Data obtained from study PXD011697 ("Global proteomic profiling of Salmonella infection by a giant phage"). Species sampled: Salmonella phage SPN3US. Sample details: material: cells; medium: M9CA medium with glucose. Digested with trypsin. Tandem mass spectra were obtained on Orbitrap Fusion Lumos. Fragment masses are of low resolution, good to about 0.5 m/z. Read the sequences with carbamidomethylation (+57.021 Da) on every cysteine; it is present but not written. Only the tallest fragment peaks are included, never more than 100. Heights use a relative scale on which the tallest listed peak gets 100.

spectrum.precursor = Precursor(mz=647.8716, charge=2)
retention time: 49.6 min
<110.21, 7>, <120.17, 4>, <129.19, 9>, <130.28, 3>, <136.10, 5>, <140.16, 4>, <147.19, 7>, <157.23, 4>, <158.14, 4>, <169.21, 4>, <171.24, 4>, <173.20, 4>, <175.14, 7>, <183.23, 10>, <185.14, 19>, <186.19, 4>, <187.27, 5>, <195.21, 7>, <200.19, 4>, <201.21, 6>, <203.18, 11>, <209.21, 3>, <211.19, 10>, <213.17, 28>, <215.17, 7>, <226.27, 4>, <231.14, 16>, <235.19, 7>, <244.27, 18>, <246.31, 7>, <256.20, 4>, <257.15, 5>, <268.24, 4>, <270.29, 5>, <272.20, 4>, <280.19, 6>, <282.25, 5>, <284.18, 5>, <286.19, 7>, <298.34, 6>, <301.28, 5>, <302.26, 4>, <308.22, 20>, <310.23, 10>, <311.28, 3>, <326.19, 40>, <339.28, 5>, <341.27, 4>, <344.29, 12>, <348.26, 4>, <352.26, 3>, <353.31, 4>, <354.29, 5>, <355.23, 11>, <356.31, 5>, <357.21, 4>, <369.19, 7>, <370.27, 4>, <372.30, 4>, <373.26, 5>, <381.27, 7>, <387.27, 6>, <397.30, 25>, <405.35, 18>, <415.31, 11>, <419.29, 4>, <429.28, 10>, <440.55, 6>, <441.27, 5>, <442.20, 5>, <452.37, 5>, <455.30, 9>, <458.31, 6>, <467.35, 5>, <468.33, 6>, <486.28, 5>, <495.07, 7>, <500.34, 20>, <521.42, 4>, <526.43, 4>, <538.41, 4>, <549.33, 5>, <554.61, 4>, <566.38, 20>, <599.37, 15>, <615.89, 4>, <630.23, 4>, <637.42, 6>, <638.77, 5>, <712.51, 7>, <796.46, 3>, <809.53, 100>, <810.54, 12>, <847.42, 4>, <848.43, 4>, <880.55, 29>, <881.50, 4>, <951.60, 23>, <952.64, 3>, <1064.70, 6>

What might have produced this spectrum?
ETLAAPLVAGQPK - high, 99%

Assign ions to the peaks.
147.19 → y1
244.27 → y2
372.30 → y3
429.28 → y4
500.34 → y5
599.37 → y6
712.51 → y7
809.53 → y8
405.35 → y8 2+
880.55 → y9
951.60 → y10
1064.70 → y11
231.14 → b2
344.29 → b3
415.31 → b4
486.28 → b5
129.19 → y1-H2O
354.29 → y3-H2O
355.23 → y3-NH3
213.17 → b2-H2O
326.19 → b3-H2O
397.30 → b4-H2O
468.33 → b5-H2O
848.43 → b9-H2O
203.18 → a2
387.27 → a4
458.31 → a5
810.54 → y8 M+1
881.50 → y9 M+1
952.64 → y10 M+1